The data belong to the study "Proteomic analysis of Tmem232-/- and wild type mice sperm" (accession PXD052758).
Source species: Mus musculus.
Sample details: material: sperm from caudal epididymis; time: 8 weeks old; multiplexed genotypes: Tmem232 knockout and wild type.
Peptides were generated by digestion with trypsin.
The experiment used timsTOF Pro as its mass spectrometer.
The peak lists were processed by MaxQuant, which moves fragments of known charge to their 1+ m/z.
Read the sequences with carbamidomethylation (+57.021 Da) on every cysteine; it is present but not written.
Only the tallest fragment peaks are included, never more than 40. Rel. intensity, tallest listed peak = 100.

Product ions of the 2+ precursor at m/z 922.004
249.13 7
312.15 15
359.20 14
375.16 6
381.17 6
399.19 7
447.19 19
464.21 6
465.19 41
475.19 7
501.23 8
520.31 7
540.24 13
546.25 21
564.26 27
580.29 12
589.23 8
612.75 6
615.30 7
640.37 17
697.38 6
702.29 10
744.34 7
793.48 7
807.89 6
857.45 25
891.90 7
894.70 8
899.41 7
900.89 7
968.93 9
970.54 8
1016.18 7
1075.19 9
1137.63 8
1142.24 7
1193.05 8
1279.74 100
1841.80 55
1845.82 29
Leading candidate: TFSEVPVLIELQQPSR [90%]
Modified residues: none | Monoisotopic mass: 1841.9887 Da | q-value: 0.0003 | From protein: SPEM family member 3 (Spem3, A0A1B0GT45) | Species: Mus musculus
Peaks accounted for: 249.13 is b2; 359.20 is y3; 447.19 is b4-H2O; 465.19 is b4; 546.25 is b5-H2O; 564.26 is b5; 640.37 is y11^2; 857.45 is y7; 970.54 is y8; 1279.74 is y11